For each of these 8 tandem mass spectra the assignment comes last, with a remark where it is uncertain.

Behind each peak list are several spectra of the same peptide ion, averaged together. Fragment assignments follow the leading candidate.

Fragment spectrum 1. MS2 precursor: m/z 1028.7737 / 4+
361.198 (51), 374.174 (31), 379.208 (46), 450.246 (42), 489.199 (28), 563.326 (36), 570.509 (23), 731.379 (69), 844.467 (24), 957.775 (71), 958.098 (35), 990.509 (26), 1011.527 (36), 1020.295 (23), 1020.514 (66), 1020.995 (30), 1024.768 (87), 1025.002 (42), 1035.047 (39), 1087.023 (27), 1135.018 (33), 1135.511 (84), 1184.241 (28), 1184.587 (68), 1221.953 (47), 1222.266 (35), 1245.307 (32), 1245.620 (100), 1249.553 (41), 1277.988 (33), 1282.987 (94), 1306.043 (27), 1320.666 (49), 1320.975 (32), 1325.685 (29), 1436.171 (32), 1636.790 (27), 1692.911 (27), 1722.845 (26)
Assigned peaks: 731.379: y8, 844.467: y9, 1035.047: y20++, 1011.527: y27+++, 1245.307: y34+++, 1282.987: y35+++, 1325.685: y36+++, 379.208: b3, 450.246: b4, 563.326: b5, 361.198: b7++
Peptide: HQLALTGDEDRLELEWHQALLRGEMPQTIGGGIGQSR - good
Modifications: none
Formula: C176H283N55O57S
Calculated mass: 4111.0658 Da
Protein match: Aspartate--ammonia ligase (asnA, P00963)
Residues: 263-299

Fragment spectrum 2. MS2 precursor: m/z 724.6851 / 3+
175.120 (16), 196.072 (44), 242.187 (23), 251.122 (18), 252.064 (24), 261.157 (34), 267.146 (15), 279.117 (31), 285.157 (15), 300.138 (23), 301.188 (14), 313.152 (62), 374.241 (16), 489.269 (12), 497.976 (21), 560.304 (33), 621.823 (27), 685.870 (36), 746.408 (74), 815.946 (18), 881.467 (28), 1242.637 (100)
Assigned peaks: 261.157: y2, 374.241: y3, 489.269: y4, 560.304: y5, 746.408: y7, 1242.637: y12, 621.823: y12++, 685.870: y13++, 815.946: y15++, 881.467: y16++, 313.152: b4-H3PO4, 242.187: LK internal, 251.122: MF-CO internal, 279.117: MF internal
Peptide: GS(ph)SVMFLKPGDQVSVADLNK - tentative / GSS(ph)VMFLKPGDQVSVADLNK - tentative
Protein match: D-alanyl-D-alanine carboxypeptidase DacC (dacC, P08506)
Residues: 107-126

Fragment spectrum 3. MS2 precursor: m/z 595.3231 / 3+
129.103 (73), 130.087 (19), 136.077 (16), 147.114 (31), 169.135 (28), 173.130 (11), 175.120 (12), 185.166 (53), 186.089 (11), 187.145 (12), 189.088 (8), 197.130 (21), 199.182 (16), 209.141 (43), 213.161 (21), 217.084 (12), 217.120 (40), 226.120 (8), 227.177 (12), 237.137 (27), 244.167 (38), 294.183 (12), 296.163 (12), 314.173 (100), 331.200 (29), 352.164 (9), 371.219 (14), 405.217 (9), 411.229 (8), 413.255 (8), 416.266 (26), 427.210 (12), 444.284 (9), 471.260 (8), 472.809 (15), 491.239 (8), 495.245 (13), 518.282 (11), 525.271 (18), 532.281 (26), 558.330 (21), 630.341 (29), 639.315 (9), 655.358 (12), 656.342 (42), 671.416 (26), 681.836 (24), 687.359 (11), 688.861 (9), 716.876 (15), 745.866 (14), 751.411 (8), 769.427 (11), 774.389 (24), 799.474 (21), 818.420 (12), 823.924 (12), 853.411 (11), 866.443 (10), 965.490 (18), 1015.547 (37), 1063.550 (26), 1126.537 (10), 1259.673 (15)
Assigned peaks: 147.114: y1, 244.167: y2, 331.200: y3, 444.284: y4, 558.330: y5, 671.416: y6, 799.474: y7, 1015.547: y9, 186.089: b2, 413.255: b4, 656.342: b6, 769.427: b7, 129.103: y1-H2O, 130.087: y1-NH3, 639.315: b6-NH3, 751.411: b7-H2O, 471.260: KVNE internal
Peptide: GQKVNEISEQLNLSPK - firm
Modifications: none
Formula: C76H130N22O27
Calculated mass: 1782.9476 Da
Protein match: Response regulator UvrY (uvrY, P0AED5)
Residues: 164-179

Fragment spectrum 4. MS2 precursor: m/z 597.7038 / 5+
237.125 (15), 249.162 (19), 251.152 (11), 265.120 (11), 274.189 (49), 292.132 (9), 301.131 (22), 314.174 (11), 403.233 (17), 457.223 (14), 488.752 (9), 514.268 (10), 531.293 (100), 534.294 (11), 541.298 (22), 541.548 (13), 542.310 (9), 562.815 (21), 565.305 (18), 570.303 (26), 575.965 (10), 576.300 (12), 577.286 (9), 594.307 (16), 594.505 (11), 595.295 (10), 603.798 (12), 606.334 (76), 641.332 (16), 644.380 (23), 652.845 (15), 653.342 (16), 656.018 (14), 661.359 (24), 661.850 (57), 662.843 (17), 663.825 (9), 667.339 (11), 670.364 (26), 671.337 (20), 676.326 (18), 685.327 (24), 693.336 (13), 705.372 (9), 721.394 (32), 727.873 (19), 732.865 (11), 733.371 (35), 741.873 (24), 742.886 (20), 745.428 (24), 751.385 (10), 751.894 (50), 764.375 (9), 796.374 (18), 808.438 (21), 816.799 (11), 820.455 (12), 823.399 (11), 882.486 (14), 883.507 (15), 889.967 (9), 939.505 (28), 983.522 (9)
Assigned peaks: 274.189: y2, 403.233: y3, 531.293: y4, 644.380: y5, 745.428: y6, 882.486: y7, 939.505: y8, 562.815: y10++, 606.334: y11++, 670.364: y12++, 751.894: y13++, 808.438: y14++, 889.967: y15++, 751.385: y19+++, 457.223: b4, 570.303: b5, 733.371: b6, 488.752: b8++, 603.798: b10++, 685.327: b11++, 741.873: b12++, 823.399: b13++, 514.268: y4-NH3, 661.359: y12-H2O++, 661.850: y12-NH3++, 742.886: y13-H2O++, 676.326: b11-H2O++, 732.865: b12-H2O++, 542.310: a5, 705.372: a6, 594.307: precursor-NH3^5, 237.125: TY-CO internal, 251.152: HL internal, 265.120: TY internal, 292.132: YQ internal, 301.131: YH internal, 577.286: YHLY internal, 594.505: precursor-NH3^5 isotope
Peptide: GVYHLYKDETYLYQSGKGHTIQEVR - firm
Modifications: none
Formula: C135H202N36O41
Calculated mass: 2983.4828 Da
Protein match: Peptide chain release factor RF3 (prfC, P0A7I4)
Residues: 181-205

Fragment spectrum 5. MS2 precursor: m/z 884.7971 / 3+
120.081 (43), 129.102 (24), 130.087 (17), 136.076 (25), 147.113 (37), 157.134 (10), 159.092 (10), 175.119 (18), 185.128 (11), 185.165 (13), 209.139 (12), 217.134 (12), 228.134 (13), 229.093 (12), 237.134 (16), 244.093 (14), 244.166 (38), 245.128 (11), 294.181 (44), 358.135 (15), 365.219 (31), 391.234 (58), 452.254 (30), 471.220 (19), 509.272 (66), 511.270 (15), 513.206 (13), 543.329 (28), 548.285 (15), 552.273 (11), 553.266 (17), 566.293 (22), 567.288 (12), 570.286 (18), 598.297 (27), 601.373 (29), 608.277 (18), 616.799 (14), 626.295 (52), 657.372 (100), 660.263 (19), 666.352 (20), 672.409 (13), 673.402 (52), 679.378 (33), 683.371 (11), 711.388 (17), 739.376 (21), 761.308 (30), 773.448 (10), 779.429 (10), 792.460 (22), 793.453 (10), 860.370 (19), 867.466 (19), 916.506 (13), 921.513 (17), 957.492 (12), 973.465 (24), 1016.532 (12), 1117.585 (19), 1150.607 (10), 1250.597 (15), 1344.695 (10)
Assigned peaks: 147.113: y1, 294.181: y2, 391.234: y3, 601.373: y5, 672.409: y6, 773.448: y7, 1016.532: y9, 1117.585: y10, 237.134: b2, 566.293: b5, 679.378: b6, 792.460: b7, 129.102: y1-H2O, 130.087: y1-NH3, 548.285: b5-H2O, 452.254: b8-H2O++, 209.139: a2, 120.081: imm. F, 567.288: b5 isotope, 793.453: b7 isotope
Peptide: HVDTILLEN(deam)GTLN(deam)LTDQTAPLPFK - firm
Modifications: deamidation on N9 and deamidation on N13
Formula: C119H190N28O40
Calculated mass: 2651.3694 Da
Protein match: AsmA family protein YicH (yicH, P31433)
Residues: 97-120

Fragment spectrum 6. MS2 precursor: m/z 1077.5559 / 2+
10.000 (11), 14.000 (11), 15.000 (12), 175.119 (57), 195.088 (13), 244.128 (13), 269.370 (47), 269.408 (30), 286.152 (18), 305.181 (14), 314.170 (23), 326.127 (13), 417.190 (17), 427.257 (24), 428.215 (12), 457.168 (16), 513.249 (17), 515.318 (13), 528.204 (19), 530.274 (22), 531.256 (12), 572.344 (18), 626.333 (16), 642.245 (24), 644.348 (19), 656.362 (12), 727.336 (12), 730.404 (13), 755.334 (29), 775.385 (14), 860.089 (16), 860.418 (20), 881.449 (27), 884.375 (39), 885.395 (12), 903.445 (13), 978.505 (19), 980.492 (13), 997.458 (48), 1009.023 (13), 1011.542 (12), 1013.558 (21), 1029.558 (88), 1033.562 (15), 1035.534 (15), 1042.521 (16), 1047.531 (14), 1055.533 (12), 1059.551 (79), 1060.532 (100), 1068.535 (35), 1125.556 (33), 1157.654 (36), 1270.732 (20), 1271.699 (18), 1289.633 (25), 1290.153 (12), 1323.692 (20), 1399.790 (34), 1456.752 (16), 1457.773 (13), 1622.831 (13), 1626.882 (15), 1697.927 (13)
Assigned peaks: 305.181: y3, 515.318: y5, 572.344: y6, 730.404: y8, 1029.558: y11, 1157.654: y12, 1270.732: y13, 1399.790: y14, 1626.882: y16, 1697.927: y17, 1009.023: y20++, 195.088: b2, 326.127: b3, 457.168: b4, 528.204: b5, 642.245: b6, 755.334: b7, 884.375: b8, 997.458: b9, 1125.556: b10, 656.362: y7-NH3, 1011.542: y11-H2O, 860.418: b17-NH3++, 727.336: a7, 1068.535: precursor-H2O++, 428.215: ANIE internal
Peptide: HGMMANIEIKPTTGTGPLTGK - firm
Modifications: none
Formula: C92H156N26O29S2
Calculated mass: 2153.0973 Da
Protein match: Glycerophosphodiester phosphodiesterase, cytoplasmic (ugpQ, P10908)
Residues: 107-127

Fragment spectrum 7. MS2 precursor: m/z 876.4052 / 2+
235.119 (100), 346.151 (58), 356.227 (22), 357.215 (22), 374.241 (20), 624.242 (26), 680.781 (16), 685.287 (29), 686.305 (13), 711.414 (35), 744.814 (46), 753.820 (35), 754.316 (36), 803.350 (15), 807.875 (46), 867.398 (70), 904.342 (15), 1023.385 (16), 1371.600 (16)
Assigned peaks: 374.241: y3, 711.414: y6, 807.875: y13++, 235.119: b2, 753.820: b12++, 803.350: b13++, 356.227: y3-H2O, 357.215: y3-NH3, 346.151: b3-H2O, 1023.385: b8-H2O, 624.242: b10-H2O++, 680.781: b11-H2O++, 744.814: b12-H2O++, 867.398: precursor-H2O++, 754.316: b12++ isotope
Peptide: HPEQC(cam)HHDHSIQVK - good
Modifications: carbamidomethylation on C5
Formula: C73H110N26O23S
Calculated mass: 1750.7958 Da

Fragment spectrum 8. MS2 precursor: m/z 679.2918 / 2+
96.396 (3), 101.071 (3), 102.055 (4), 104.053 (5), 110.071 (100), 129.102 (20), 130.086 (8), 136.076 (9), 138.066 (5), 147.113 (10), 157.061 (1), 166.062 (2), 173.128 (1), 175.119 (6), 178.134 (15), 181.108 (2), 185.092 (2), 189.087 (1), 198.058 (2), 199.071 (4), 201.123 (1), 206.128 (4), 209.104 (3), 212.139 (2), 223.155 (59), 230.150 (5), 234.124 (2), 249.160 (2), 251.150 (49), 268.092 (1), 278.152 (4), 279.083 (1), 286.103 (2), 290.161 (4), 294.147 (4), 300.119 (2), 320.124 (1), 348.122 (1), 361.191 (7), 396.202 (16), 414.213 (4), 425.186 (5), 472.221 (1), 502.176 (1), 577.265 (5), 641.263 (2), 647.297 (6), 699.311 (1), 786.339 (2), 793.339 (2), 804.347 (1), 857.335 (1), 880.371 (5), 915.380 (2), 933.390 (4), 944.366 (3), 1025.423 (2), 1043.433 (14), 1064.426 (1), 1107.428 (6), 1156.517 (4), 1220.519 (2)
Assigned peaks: 147.113: y1, 294.147: y2, 425.186: y3, 641.263: y5, 857.335: y7, 944.366: y8, 1107.428: y9, 1220.519: y10, 251.150: b2, 414.213: b3, 804.347: b7, 933.390: b8, 1064.426: b9, 129.102: y1-H2O, 130.086: y1-NH3, 230.150: y2-CH4SO, 361.191: y3-CH4SO, 577.265: y5-CH4SO, 793.339: y7-CH4SO, 880.371: y8-CH4SO, 1043.433: y9-CH4SO, 1156.517: y10-CH4SO, 396.202: b3-H2O, 699.311: b6-H2O, 786.339: b7-H2O, 915.380: b8-H2O, 223.155: a2, 647.297: precursor-CH4SO++, 279.083: MM(ox) internal, 348.122: SEM internal, 102.055: imm. E, 104.053: imm. M, 110.071: imm. H, 136.076: imm. Y
Peptide: HLYSSESEMM(ox)K - good / HLYSSESEM(ox)MK - speculative
Modifications: oxidation on M10
Formula: C56H88N14O21S2
Calculated mass: 1356.5690 Da

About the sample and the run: The biological material was derived from Escherichia coli. Fragmentation method: HCD.